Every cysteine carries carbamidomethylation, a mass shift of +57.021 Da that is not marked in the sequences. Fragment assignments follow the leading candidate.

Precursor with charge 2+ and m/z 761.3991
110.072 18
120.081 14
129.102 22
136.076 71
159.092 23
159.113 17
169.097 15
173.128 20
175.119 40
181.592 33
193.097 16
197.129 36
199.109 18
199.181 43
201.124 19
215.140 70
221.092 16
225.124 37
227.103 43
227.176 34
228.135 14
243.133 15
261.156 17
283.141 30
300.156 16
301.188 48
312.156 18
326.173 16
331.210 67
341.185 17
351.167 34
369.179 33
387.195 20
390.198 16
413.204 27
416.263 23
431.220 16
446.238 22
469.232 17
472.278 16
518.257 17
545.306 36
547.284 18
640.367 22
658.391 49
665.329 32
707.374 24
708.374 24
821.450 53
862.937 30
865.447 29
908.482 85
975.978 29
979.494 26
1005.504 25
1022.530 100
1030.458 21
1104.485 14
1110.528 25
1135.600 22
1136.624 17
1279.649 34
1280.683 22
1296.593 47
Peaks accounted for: y8+ = 1022.53, y7+ = 908.48, imm. Y = 136.08, a2+ = 215.14, y6+ = 821.45, y5+ = 658.39, y1+ = 175.12, b2-H2O+ = 225.12, y4+ = 545.31, y11+ = 1279.65, b4-H2O+ = 369.18, y8-NH3+ = 1005.50, y3+ = 416.26, y9+ = 1135.60, y7-NH3++ = 446.24, y5-H2O+ = 640.37, b4+ = 387.20, int. SL-CO = 173.13, int. SL = 201.12, b3+ = 300.16, b2+ = 243.13, int. LN = 228.14
Proposed sequence: ELGSLNSYLEQLR
Est. probability: 99%
Precursor mass error: +0.1 ppm | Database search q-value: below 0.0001 | Source protein: Tripartite motif-containing protein 72 (TRIM72, Q6ZMU5) | Residues: 208-220 | Measured neutral mass: 1520.784 Da | Residues the ladder does not order: E1-L2, Q11-L12

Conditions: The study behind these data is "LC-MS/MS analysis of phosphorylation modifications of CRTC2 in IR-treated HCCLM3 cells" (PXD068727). Organism of origin: Homo sapiens. Conditions of this sample: strain: HCCLM3; material: cells; treatment: ionizing irradiation; extract: CRTC2 pull-down, tryptic digest. The peptides come from proteins digested with trypsin. Acquisition details: instrument Orbitrap Eclipse, fragmentation HCD.